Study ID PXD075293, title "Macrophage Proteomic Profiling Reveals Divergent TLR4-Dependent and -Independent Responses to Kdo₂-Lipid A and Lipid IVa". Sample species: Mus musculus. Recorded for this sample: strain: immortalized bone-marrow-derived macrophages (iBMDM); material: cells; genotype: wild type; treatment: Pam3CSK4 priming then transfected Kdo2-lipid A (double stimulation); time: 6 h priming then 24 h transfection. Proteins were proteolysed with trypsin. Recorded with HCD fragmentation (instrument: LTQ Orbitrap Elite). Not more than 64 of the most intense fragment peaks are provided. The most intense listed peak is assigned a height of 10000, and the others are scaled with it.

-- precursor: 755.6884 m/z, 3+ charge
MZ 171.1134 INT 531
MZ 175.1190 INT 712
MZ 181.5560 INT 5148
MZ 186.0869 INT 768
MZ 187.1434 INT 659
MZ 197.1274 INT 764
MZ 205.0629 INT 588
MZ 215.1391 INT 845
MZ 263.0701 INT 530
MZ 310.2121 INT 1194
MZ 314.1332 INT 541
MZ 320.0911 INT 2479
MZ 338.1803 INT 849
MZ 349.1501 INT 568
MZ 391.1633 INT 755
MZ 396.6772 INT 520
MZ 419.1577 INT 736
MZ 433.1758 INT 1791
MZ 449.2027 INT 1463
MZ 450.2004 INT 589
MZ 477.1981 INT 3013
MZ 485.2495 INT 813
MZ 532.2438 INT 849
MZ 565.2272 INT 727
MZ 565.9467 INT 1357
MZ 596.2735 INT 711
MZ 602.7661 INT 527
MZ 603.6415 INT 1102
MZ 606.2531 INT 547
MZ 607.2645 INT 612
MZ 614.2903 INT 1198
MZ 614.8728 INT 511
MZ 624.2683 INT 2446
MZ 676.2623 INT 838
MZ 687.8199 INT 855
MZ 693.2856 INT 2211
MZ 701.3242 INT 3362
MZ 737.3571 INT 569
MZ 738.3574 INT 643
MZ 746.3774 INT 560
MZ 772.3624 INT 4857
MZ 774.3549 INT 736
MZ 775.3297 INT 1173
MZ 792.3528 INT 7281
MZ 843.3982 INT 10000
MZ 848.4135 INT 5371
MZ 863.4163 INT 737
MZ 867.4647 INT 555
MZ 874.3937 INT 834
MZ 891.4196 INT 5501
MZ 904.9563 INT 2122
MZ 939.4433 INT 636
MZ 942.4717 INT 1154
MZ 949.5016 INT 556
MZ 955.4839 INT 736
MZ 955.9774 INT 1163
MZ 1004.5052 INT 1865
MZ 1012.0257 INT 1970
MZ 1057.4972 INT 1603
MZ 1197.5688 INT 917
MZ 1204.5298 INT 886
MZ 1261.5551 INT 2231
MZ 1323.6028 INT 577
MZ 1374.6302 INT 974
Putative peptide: (cam)-AGYTDQVVIGM(ox)DVAASEFYR (low)
Peaks accounted for:
internal IG: 171.1134
y1: 175.1190
b2: 186.0869
internal GM(ox): 205.0629
internal M(ox)D: 263.0701
internal GM(ox)D: 320.0911
y2: 338.1803
b3: 349.1501
internal GM(ox)DV: 419.1577
internal IGM(ox)D: 433.1758
b4: 450.2004
y3: 485.2495
b5: 565.2272
y4-H2O: 596.2735
y10^2+: 602.7661
y4: 614.2903
b6-NH3: 676.2623
y12^2+: 687.8199
b6: 693.2856
y5: 701.3242
y13^2+: 737.3571
y6: 772.3624
b7-NH3: 775.3297
b7: 792.3528
y7: 843.3982
b8-NH3: 874.3937
b8: 891.4196
y8: 942.4717
b9: 1004.5052
y9: 1057.4972
y10: 1204.5298
y11: 1261.5551
b12: 1323.6028
y12: 1374.6302